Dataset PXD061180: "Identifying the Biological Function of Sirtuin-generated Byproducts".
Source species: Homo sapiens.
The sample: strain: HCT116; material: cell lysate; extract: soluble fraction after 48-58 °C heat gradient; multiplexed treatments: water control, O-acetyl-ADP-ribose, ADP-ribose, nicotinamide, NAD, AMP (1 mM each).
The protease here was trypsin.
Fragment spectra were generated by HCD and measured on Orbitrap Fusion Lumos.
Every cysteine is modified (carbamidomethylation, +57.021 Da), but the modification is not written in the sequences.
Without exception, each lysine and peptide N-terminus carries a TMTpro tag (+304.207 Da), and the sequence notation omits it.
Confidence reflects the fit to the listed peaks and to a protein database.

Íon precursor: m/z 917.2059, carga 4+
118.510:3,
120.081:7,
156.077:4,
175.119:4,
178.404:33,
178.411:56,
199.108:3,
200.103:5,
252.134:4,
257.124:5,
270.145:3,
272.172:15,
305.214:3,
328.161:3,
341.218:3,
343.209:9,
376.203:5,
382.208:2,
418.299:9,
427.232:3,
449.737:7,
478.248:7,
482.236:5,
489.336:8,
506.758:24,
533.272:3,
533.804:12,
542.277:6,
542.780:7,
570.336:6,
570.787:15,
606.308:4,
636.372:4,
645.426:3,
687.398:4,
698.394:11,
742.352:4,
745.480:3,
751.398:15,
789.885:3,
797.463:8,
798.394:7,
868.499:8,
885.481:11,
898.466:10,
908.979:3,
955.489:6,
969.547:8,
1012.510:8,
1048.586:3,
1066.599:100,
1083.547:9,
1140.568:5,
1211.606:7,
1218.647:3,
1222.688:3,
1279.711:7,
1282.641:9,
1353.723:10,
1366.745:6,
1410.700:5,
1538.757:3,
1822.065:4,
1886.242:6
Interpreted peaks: 175.119 is y1+, 272.172 is y2+, 343.209 is y3+, 570.336 is y5+, 698.394 is y6+, 797.463 is y7+, 868.499 is y8+, 969.547 is y9+, 1066.599 is y10+, 533.804 is y10++, 1222.688 is y12+, 1279.711 is y13+, 1366.745 is y14+, 418.299 is b1+, 489.336 is b2+, 636.372 is b3+, 751.398 is b4+, 898.466 is b5+, 955.489 is b6+, 1012.510 is b7+, 1083.547 is b8+, 1140.568 is b9+, 1211.606 is b10+, 1282.641 is b11+, 1410.700 is b12+, 1538.757 is b13+, 1048.586 is y10-H2O+, 687.398 is b4-CH4SO+, 1218.647 is b11-CH4SO+, 199.108 is int PT, 200.103 is int AQ, 252.134 is int PTA-H2O, 257.124 is int QQ, 270.145 is int PTA, 328.161 is int AQQ, 427.232 is int QQGL, 120.081 is Imm-F, 305.214 is cleaved tag
Possible sequences:
1. LAM(+15.99)DFGGAGAAQQGLTDSCQSGGVPTAVQNLAPR (99%)
Chemical formula: C147[13C]7H250N44[15N]2O53S2 | Error: +1.3 ppm | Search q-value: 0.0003 | Source protein: Polyadenylate-binding protein 4 (PABPC4, Q13310) | Protein positions: 476-509 | Residues the ladder does not order: G14-Q20, G23-V24, N30-L31